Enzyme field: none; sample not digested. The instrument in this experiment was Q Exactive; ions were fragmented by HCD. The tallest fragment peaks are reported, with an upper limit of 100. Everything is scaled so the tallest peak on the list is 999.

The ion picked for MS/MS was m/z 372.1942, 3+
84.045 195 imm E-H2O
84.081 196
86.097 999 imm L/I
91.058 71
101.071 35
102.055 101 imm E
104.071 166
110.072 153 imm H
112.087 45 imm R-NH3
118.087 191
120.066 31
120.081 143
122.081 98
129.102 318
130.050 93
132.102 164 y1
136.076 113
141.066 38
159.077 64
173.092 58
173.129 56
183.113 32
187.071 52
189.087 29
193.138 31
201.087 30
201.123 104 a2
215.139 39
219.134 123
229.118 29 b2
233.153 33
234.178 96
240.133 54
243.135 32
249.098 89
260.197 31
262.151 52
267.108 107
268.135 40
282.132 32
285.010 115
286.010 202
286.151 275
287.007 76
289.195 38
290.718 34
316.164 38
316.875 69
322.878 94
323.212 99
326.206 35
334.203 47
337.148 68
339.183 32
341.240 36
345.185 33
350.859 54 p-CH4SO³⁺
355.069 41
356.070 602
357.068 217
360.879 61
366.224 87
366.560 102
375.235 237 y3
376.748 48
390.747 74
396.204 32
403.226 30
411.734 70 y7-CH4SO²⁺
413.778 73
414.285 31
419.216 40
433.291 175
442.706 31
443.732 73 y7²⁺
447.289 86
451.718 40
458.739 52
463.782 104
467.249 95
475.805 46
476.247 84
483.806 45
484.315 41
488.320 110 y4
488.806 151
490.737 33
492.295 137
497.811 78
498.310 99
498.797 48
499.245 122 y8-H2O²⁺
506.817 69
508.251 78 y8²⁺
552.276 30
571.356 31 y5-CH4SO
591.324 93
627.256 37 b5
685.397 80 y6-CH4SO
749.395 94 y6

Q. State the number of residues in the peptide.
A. It contains 9 residues.

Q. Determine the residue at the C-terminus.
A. Residue: leucine or isoleucine (L/I).

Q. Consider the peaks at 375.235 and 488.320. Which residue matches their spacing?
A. The two peaks differ by 113.085; this matches leucine or isoleucine (L/I), residue mass 113.084.

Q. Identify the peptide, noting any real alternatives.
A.
1. VEHNM(+15.99)ISRL (confidence 98%)

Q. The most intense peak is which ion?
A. m/z 86.097 is imm L/I: the immonium ion of leucine or isoleucine.